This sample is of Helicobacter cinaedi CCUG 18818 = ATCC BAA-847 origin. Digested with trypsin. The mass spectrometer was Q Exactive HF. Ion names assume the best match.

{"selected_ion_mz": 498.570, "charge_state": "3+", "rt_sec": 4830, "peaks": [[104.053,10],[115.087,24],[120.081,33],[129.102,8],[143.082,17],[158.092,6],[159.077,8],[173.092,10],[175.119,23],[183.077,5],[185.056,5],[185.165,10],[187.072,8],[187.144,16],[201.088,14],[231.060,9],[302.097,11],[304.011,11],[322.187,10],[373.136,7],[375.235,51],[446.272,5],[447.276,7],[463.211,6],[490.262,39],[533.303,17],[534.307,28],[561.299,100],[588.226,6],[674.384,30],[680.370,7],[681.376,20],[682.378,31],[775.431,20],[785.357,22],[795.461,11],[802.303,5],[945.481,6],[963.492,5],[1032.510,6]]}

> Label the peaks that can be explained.
175.12 y1
375.24 y3
490.26 y4
561.30 y5
674.38 y6
775.43 y7
963.49 y9
143.08 b2
373.14 b4
588.23 b7
158.09 y1-NH3
945.48 y9-H2O
1032.51 y10-H2O
802.30 b9-H2O
115.09 a2
159.08 internal AS
187.07 internal AD
231.06 internal DD
302.10 internal ADD
104.05 imm M

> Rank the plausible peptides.
AADDASGMTIADSLR (prob. 0.99)

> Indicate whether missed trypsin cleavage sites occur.
None were missed.

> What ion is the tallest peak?
For m/z 561.299, the assignment is y5: the last 5 residues (ADSLR), charge 1+.